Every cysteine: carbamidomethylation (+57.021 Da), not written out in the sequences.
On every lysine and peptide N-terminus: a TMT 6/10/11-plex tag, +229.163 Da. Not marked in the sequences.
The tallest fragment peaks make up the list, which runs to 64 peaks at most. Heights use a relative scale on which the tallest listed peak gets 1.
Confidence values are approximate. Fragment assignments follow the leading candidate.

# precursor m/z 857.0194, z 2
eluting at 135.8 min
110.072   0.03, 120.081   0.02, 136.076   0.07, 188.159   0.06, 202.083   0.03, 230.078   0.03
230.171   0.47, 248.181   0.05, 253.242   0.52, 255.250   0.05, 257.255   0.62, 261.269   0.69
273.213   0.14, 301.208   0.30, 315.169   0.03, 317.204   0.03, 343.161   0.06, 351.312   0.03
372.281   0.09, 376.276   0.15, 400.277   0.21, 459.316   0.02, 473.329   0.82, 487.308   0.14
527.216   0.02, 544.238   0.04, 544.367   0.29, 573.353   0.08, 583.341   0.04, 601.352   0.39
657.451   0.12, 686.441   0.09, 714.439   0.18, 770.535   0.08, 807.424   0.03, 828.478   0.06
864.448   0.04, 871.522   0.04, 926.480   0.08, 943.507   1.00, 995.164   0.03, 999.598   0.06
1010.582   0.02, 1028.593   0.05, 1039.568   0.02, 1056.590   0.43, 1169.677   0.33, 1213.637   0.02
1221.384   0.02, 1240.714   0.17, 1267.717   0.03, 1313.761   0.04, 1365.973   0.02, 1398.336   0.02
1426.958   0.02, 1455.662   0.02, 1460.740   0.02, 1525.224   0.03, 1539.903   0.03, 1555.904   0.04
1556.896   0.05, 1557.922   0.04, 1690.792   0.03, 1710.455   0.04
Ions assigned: {"376.276": "y1", "473.329": "y2", "544.367": "y3", "657.451": "y4", "770.535": "y5", "999.598": "y7", "1313.761": "y10", "301.208": "b1", "400.277": "b2", "487.308": "b3", "601.352": "b4", "714.439": "b5", "828.478": "b6", "943.507": "b7", "1056.590": "b8", "1169.677": "b9", "1240.714": "b10", "583.341": "b4-18", "926.480": "b7-17", "1039.568": "b8-17", "273.213": "a1", "372.281": "a2", "459.316": "a3", "573.353": "a4", "686.441": "a5", "1028.593": "a8", "202.083": "internal SN", "230.078": "internal ND", "315.169": "internal SNI", "343.161": "internal IND", "230.171": "cleaved tag"}
Suggested sequence: AVSNINDIIAPK
How sure: firm
Mods: only the fixed ones
Chemical formula: C71[13C]8H135N17[15N]2O22
Intensity explained: 68%
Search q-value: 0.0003
Neutral mass: 1712.024 Da
Residues whose order the peaks leave open: none

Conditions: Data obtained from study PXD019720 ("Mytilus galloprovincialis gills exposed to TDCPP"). The specimen is from Mytilus galloprovincialis. Sample details: run type: fraction series; material: gills; mixed conditions: control, solvent control (acetone) and TDCPP 10 µg/L at 7 and 28 days; extract: high pH reversed-phase peptide fraction; fraction: fraction 5. The enzyme used for digestion was trypsin. The spectra were recorded on LTQ Orbitrap Elite.